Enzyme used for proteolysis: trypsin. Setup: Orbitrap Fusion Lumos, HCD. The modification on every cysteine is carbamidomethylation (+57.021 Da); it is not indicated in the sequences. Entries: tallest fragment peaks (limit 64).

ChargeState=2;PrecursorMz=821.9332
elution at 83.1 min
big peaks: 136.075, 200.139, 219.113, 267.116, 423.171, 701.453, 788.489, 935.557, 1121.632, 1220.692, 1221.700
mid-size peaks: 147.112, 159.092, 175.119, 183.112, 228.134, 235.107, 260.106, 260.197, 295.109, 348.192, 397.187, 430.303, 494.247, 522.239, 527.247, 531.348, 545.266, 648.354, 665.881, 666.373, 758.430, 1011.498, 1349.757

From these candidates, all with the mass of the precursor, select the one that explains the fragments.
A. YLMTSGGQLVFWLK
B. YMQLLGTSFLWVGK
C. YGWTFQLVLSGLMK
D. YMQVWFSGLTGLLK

(D)

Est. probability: 0.99
Fragment ions: 136.075 (immonium Y) | 147.112 (y1) | 159.092 (immonium W) | 200.139 (int QV-CO) | 228.134 (int QV) | 235.107 (int FS) | 260.106 (int MQ) | 260.197 (y2) | 267.116 (a2) | 295.109 (b2) | 423.171 (b3) | 430.303 (y4) | 522.239 (b4) | 531.348 (y5) | 665.881 (y12-H2O++) | 666.373 (y12-NH3++) | 701.453 (y7) | 788.489 (y8) | 935.557 (y9) | 1121.632 (y10) | 1220.692 (y11) | 1221.700 (y11 13C)